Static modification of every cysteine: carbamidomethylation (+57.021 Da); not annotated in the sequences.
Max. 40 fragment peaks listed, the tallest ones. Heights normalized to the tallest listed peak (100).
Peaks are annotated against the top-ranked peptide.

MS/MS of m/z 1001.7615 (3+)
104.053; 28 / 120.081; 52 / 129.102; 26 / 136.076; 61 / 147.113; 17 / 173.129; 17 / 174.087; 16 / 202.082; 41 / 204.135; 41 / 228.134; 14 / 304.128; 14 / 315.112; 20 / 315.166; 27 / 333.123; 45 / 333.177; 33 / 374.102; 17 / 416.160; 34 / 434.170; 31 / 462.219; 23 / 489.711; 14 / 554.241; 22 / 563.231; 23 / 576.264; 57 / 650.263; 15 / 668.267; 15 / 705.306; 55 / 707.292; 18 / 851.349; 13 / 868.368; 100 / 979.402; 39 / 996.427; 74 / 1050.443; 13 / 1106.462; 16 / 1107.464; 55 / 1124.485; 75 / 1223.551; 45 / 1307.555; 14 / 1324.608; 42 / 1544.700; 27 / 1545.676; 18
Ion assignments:
ion	m/z
y1	147.11
y2	204.14
y3	333.18
y4	462.22
y5	576.26
y6	705.31
y7	868.37
y8	996.43
y9	1124.49
y10	1223.55
y11	1324.61
y13	1544.70
b2	202.08
b3	333.12
b4	434.17
b6	668.27
y1-18	129.10
y3-18	315.17
y7-17	851.35
y8-17	979.40
y8-18^2+	489.71
y9-17	1107.46
b3-18	315.11
b4-18	416.16
b5-18	563.23
b6-18	650.26
a2	174.09
int VQ	228.13
M immonium	104.05
F immonium	120.08
Y immonium	136.08
Possible sequences:
  NSMTFSGPVEDM[Oxidation]FGYTVQQYENEEGK, high
Modified residues: oxidation on M12
Elemental formula: C129H187N31O48S2
Error: +1.3 ppm
Explained intensity: 89%
Protein: Integrin alpha-1 (ITGA1, P56199)
Protein's organism: Homo sapiens
Precursor neutral mass: 3002.263 Da

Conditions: The origin of the sample is Homo sapiens. Sample details: method: Q Exactive, LC-MS/MS. Enzyme: trypsin. Method used for fragmentation: HCD.